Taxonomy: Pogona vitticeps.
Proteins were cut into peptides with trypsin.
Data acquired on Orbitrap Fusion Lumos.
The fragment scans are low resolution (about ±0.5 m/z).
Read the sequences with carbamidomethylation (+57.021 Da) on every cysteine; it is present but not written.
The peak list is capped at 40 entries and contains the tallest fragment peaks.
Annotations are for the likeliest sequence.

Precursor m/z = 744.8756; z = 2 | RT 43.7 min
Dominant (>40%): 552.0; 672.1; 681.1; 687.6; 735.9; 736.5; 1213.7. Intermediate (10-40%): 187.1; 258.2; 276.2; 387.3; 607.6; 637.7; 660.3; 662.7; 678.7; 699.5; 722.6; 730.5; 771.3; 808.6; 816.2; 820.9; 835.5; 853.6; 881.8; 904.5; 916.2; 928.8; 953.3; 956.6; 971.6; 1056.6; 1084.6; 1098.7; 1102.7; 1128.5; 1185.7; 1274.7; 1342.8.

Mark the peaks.
187.1: a2, 258.2: y2-H2O, 276.2: y2, 387.3: b4 or y3-H2O, 552.0: y8++, 607.6: b10++, 672.1: b11++, 678.7: y11-H2O++, 687.6: y11++, 735.9: parent-H2O++, 971.6: b8, 1056.6: a9, 1084.6: b9, 1102.7: y8, 1185.7: a10, 1213.7: b10, 1274.7: y10, 1342.8: b11

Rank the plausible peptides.
DVGDWRKNIEEK - 0.99

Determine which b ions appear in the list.
b8, b9, b10 and b11.